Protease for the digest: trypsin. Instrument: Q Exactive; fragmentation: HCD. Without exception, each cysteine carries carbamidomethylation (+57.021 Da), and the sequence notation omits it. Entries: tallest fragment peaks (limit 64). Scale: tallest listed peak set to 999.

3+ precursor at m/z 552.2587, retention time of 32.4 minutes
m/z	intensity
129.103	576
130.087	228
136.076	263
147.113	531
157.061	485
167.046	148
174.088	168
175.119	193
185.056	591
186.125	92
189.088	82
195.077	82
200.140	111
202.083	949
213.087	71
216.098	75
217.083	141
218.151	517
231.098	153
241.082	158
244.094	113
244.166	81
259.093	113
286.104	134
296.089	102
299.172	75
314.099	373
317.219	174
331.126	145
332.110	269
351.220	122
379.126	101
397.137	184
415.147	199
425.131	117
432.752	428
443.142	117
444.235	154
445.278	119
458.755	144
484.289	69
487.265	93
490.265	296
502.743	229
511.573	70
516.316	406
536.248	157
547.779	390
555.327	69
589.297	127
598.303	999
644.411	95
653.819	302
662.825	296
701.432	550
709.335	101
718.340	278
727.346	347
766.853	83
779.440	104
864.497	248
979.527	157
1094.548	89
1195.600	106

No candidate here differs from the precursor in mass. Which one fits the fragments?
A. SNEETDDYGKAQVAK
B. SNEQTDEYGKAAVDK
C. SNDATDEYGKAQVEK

(A)
Matched b and y fragment ions: 20 for A, 5 for B and 3 for C.

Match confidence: 0.99
Labelled peaks: 147.113 y1, 218.151 y2, 317.219 y3, 445.278 y4, 516.316 y5, 644.411 y6, 701.432 y7, 351.220 y7++, 864.497 y8, 432.752 y8++, 979.527 y9, 490.265 y9++, 1094.548 y10, 547.779 y10++, 1195.600 y11, 598.303 y11++, 662.825 y12++, 727.346 y13++, 202.083 b2, 331.126 b3, 129.103 y1-H2O, 130.087 y1-NH3, 200.140 y2-H2O, 589.297 y11-H2O++, 653.819 y12-H2O++, 718.340 y13-H2O++, 185.056 b2-NH3, 314.099 b3-NH3, 443.142 b4-NH3, 174.088 a2, 186.125 internal GK, 189.088 internal TD-CO, 213.087 internal ET-H2O, 216.098 internal NE-CO, 217.083 internal TD, 231.098 internal ET, 241.082 internal EE-H2O, 244.094 internal NE, 259.093 internal EE, 299.172 internal AQV, 332.110 internal TDD, 136.076 imm(Y)